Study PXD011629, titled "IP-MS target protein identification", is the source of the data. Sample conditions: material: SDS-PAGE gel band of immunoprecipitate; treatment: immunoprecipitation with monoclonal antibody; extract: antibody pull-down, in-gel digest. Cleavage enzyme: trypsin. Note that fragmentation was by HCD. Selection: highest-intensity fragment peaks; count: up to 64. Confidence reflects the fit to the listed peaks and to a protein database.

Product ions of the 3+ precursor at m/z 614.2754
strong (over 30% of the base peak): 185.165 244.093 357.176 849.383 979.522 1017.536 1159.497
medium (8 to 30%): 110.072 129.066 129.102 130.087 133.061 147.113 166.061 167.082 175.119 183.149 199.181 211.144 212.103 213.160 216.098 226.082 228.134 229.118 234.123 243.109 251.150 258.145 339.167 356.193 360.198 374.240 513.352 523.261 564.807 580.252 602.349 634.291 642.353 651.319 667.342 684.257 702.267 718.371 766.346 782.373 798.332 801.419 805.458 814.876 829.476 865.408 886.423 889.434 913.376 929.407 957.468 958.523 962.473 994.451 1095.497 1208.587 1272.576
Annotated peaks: 175.119 (y1), 360.198 (y3), 523.261 (y4), 651.319 (y5), 766.346 (y6), 913.376 (y7), 702.267 (b7), 634.291 (y5-NH3), 849.383 (y7-CH4SO), 962.473 (y8-CH4SO), 684.257 (b7-H2O), 798.332 (b8-NH3)
Peptide call: QEGGNSELIM[+15.9949]DQYANR
Reliability: 0.90
Other possibilities: none close
Calculated mass: 1839.8057 Da
Share of listed intensity explained: 17%
Bond coverage: 7 of 15
Precursor neutral mass: 1839.804 Da
Likely co-fragmented peptide: VINQILTEM[+15.9949]DGM[+15.9949]STKK (3+), giving 147.113 (y1), 213.160 (b2), 667.342 (y6), 782.373 (y7), 929.407 (y8), 1159.497 (y10), 1272.576 (y11)